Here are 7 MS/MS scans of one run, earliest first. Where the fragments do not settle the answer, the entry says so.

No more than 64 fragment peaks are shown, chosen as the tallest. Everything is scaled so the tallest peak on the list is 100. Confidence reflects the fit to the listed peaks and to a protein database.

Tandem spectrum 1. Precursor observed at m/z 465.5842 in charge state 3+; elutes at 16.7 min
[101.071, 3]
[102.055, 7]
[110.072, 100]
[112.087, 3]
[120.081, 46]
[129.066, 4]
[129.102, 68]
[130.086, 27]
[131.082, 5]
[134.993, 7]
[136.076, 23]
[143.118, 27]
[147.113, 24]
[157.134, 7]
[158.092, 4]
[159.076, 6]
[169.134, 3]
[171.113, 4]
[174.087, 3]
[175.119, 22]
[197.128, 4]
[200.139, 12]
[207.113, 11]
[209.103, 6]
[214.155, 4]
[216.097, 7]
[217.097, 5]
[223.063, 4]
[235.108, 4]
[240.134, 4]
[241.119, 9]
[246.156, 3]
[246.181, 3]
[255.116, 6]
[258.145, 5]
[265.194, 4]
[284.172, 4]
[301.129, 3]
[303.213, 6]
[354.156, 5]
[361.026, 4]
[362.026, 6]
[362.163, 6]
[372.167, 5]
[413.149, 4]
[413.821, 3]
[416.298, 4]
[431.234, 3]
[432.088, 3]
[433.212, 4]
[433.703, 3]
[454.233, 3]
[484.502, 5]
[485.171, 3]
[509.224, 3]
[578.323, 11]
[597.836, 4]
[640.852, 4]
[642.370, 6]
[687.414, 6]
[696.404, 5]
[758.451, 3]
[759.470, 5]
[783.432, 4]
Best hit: NSTRYQ[+0.9840]DLIKR
Posterior probability: 60%
Competing matches: N[+0.9840]STRYQDLIKR [5%]; none of these [35%]
Peak identities, taking the likeliest candidate: y1 +R at 175.119; y2 +K at 303.213; y3 +I at 416.298; y4 2+ +L at 265.194; y10 2+ at 640.852; y1-NH3 at 158.092; y3-NH3 2+ at 200.139; a2 at 174.087; immonium R-NH3 at 112.087; immonium Y at 136.076

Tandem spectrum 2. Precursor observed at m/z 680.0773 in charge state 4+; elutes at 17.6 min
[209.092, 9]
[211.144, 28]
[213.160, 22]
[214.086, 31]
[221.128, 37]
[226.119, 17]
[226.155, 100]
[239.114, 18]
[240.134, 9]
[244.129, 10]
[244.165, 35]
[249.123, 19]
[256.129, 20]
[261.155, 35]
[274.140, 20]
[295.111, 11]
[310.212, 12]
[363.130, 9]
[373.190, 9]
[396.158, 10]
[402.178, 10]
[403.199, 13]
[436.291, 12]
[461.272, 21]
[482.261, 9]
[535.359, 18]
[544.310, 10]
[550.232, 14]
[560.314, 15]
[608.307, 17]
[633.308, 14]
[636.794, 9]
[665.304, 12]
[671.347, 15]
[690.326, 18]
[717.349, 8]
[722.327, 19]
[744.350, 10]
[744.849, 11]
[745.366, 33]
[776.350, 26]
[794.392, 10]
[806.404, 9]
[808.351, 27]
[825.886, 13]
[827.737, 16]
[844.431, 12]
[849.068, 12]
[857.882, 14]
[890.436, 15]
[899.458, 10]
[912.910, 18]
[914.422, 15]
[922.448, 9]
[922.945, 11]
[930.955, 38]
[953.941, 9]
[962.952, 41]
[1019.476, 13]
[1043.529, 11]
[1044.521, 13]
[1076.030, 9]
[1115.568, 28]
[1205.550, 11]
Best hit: TATFM[+15.9949]PKPLVGDNGSGM[+31.9898]HVHMSLNK
Posterior probability: 50%
Competing matches: TATFM[+15.9949]PKPLVGDNGSGMHVHM[+31.9898]SLNK [35%]; none of these [15%]
Peak identities, taking the likeliest candidate: y2 +NK at 261.155; y4 +SL at 461.272; y11 2+ at 636.794; y13 2+ +NG at 722.327; y15 2+ +GD at 808.351; y16 2+ +V at 857.882; y17 2+ +L at 914.422; y18 2+ +P at 962.952; y20 3+ +PK at 717.349; y23 3+ +TFM[+15.9949] at 849.068; b3 +TAT at 274.140; b8 at 890.436; y2-NH3 at 244.129; y18-H2O 2+ at 953.941; b3-H2O at 256.129; b4-H2O at 403.199; b5-H2O at 550.232; internal PLV at 310.212; internal M[+15.9949]PK at 373.190; internal TFM[+15.9949] at 396.158; internal PKPL at 436.291; internal PLVGD at 482.261; internal PKPLV at 535.359

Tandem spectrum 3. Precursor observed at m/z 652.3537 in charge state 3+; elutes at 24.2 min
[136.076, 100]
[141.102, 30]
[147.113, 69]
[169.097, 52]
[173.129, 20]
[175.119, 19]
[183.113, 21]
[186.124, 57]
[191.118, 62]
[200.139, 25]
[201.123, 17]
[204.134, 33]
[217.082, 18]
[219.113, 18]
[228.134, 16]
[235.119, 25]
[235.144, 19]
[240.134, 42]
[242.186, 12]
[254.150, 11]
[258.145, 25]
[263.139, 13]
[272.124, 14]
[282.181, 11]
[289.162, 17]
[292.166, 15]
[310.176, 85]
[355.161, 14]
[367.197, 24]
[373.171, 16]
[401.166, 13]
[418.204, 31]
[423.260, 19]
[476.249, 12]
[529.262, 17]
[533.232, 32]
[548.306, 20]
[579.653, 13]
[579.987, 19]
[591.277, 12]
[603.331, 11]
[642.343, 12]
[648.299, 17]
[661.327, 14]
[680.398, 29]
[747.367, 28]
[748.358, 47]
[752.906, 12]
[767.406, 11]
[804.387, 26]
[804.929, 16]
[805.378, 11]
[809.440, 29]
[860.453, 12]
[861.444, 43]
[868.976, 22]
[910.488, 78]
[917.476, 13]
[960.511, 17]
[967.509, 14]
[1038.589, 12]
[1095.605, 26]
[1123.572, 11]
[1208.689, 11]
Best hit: FAKEDGVIK[+57.0215]TESGLLYK
Posterior probability: 75%
Competing matches: none of these [25%]
Peak identities: y1 +K at 147.113; y2 +Y at 310.176; y3 +L at 423.260; y6 +SGL at 680.398; y7 +E at 809.440; y8 +T at 910.488; y9 +K[+57.0215] at 1095.605; y9 2+ at 548.306; y10 +I at 1208.689; y14 2+ at 804.929; y15 2+ +K at 868.976; y15 3+ at 579.653; y16 3+ +A at 603.331; b2 +FA at 219.113; b4 +KE at 476.249; b5 +D at 591.277; b6 +G at 648.299; b7 +V at 747.367; b8 +I at 860.453; y2-H2O at 292.166; a2 at 191.118; internal AK at 200.139; internal ES at 217.082; internal KE-H2O at 240.134; internal KE at 258.145; internal DGV at 272.124; internal KED-H2O at 355.161; internal KED at 373.171; internal EDGV at 401.166; immonium Y at 136.076; y15 3+ M+1 at 579.987

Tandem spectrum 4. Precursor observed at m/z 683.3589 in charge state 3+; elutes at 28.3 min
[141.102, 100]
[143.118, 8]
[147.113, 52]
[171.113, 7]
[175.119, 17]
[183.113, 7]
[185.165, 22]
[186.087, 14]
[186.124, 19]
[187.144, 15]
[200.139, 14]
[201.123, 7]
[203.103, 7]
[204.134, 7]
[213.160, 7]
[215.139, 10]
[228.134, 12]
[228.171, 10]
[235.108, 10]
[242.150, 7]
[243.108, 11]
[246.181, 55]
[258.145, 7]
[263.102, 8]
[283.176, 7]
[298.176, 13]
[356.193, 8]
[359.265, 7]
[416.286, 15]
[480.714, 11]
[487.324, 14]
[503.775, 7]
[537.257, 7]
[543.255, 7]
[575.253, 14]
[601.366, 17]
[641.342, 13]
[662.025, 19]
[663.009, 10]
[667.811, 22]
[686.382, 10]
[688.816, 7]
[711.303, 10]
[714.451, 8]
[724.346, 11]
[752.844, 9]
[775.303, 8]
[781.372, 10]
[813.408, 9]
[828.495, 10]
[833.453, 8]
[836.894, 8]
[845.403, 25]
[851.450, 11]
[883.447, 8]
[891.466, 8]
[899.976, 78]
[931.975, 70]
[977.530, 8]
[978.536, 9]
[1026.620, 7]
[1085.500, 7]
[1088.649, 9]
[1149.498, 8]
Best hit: [+57.0215]-KPGM[+15.9949]DRSDLFNINAGIVK
Posterior probability: 60%
Competing matches: K[+57.0215]PGM[+15.9949]DRSDLFNINAGIVK [30%]
Peak identities, taking the likeliest candidate: y1 +K at 147.113; y2 +V at 246.181; y3 +I at 359.265; y4 +G at 416.286; y5 +A at 487.324; y6 +N at 601.366; y7 +I at 714.451; y8 +N at 828.495; y10 +LF at 1088.649; y16 2+ at 883.447; y17 2+ +P at 931.975; b1 +[+57.0215]-K at 186.124; b2 +P at 283.176; b8 2+ at 480.714; b9 2+ +L at 537.257; b11 2+ +FN at 667.811; b12 2+ +I at 724.346; b13 2+ +N at 781.372; y2-H2O at 228.171; y16-CH4SO 2+ at 851.450; y17-CH4SO 2+ at 899.976; b15-NH3 2+ at 836.894; p-CH4SO 3+ at 662.025; internal AGI at 242.150; internal NAG at 243.108; internal INAG at 356.193

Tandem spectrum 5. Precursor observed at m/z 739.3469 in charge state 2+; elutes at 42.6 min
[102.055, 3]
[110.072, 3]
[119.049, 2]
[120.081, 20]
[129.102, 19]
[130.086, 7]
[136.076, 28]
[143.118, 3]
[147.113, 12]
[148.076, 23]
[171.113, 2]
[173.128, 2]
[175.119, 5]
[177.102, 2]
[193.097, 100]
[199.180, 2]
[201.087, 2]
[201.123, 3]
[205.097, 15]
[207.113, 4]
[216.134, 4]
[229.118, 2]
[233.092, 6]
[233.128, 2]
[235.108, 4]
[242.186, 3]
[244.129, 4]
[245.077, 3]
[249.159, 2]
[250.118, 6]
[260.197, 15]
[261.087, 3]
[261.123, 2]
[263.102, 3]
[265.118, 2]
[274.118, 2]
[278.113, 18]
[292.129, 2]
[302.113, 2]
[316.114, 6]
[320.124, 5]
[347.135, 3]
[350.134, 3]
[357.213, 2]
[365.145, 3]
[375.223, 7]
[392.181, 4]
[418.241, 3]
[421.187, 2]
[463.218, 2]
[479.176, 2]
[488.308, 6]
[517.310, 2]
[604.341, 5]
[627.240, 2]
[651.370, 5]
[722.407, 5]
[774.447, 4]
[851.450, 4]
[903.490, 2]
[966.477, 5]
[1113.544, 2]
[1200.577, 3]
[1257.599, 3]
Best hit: [+57.0215]-YGSFDEAYLDLK
Posterior probability: 85%
Competing matches: none of these [15%]
Calculated mass: 1476.6773 Da; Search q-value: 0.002
Peak identities: y1 +K at 147.113; y2 +L at 260.197; y3 +D at 375.223; y4 +L at 488.308; y5 +Y at 651.370; y6 +A at 722.407; y7 +E at 851.450; y8 +D at 966.477; y9 +F at 1113.544; y10 +S at 1200.577; y11 +G at 1257.599; b2 +[+57.0215]-YG at 278.113; b3 +S at 365.145; b5 +FD at 627.240; y1-H2O at 129.102; y1-NH3 at 130.086; y2-H2O at 242.186; y3-H2O at 357.213; b3-H2O at 347.135; a1 at 193.097; a2 at 250.118; internal EA at 201.087; internal LD-CO at 201.123; internal SF-CO at 207.113; internal LD at 229.118; internal SF at 235.108; internal DE at 245.077; internal FD at 263.102; internal GSF-H2O at 274.118; internal GSF at 292.129; internal DEA at 316.114; internal SFD at 350.134; internal YLD at 392.181; internal AYLD at 463.218; internal SFDE at 479.176; immonium E at 102.055; immonium F at 120.081; immonium Y at 136.076

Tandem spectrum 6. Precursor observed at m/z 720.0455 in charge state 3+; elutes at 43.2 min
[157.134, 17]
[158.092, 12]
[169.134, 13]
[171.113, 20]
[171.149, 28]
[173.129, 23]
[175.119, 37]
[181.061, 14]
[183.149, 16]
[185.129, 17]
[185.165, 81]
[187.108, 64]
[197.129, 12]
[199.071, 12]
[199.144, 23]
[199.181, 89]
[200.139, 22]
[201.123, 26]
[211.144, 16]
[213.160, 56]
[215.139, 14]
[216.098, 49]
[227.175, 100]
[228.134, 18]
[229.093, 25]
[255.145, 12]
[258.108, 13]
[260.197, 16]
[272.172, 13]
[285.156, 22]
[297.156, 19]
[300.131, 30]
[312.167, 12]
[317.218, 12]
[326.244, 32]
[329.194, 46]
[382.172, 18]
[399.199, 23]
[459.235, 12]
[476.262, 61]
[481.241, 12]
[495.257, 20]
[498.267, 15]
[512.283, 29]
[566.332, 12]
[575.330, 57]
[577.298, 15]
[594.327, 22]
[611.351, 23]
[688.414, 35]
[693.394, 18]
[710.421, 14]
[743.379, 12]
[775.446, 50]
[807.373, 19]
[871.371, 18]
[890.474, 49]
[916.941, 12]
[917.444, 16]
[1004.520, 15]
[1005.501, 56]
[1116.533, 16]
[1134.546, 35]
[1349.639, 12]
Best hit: VLNNAVVVSQEDN[+0.9840]SIVFGPR
Posterior probability: 99%
Calculated mass: 2157.1066 Da; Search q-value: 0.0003
Peak identities: y1 +R at 175.119; y2 +P at 272.172; y3 +G at 329.194; y4 +F at 476.262; y5 +V at 575.330; y6 +I at 688.414; y7 +S at 775.446; y8 +N[+0.9840] at 890.474; y9 +D at 1005.501; y10 +E at 1134.546; y12 +SQ at 1349.639; b2 +VL at 213.160; b5 +NNA at 512.283; b6 +V at 611.351; b7 +V at 710.421; y1-NH3 at 158.092; y2-NH3 at 255.145; y3-NH3 at 312.167; y4-NH3 at 459.235; y10-H2O at 1116.533; b5-NH3 at 495.257; b6-NH3 at 594.327; b7-NH3 at 693.394; a2 at 185.165; internal AV at 171.113; internal VV-CO at 171.149; internal SI-CO at 173.129; internal VS at 187.108; internal VV at 199.144; internal LN-CO at 200.139; internal SI at 201.123; internal SQ at 216.098; internal LN at 228.134; internal NN at 229.093; internal QE at 258.108; internal NAV at 285.156; internal NNA at 300.131; internal NNAV at 399.199

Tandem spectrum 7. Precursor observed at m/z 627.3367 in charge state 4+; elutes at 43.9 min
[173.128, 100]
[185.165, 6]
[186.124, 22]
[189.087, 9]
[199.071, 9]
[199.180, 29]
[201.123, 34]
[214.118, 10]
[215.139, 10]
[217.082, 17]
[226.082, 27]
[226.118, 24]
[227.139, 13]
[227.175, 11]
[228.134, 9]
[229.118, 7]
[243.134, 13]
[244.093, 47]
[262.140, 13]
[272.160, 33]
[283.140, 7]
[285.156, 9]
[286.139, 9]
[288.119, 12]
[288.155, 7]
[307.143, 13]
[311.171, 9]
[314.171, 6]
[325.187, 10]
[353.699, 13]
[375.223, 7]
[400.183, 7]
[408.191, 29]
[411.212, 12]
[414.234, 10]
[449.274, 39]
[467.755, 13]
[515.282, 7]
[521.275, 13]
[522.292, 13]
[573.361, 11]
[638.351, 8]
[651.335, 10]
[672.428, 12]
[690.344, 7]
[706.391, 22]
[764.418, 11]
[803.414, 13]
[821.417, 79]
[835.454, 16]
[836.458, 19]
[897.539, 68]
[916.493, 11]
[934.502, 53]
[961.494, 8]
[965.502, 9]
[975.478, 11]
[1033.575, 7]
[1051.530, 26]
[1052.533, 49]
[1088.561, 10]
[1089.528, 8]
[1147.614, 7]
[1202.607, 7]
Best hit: SALLEDKGFLDGLNVIN[+0.9840]GKITC[+57.0215]K
Posterior probability: 99%
Calculated mass: 2505.3149 Da; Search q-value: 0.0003
Peak identities: y2 +C[+57.0215]K at 307.143; y3 +T at 408.191; y4 +I at 521.275; y5 2+ +K at 325.187; y6 +G at 706.391; y6 2+ at 353.699; y7 +N[+0.9840] at 821.417; y7 2+ at 411.212; y8 +I at 934.502; y8 2+ at 467.755; y9 +V at 1033.575; y10 +N at 1147.614; b3 +SAL at 272.160; b9 at 961.494; y7-H2O at 803.414; y8-H2O at 916.493; y14-H2O 2+ at 764.418; y19-H2O 2+ at 1052.533; internal GLN at 285.156; internal LDG at 286.139; internal DGLN at 400.183; internal IN[+0.9840]GK at 414.234

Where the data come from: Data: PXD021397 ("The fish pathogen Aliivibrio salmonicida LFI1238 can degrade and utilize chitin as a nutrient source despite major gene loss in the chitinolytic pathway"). Sample organism: Aliivibrio salmonicida LFI1238. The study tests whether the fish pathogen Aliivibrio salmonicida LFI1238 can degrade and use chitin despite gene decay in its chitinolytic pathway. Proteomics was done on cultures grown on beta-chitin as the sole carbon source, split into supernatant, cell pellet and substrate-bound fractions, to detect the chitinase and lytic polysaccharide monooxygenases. Conditions of this sample: strain: LFI1238; medium: minimal medium with 1% beta-chitin as sole carbon source; time: mid-exponential phase. Protein digestion was performed with trypsin. The mass spectrometer used was Q Exactive, with HCD as the fragmentation method.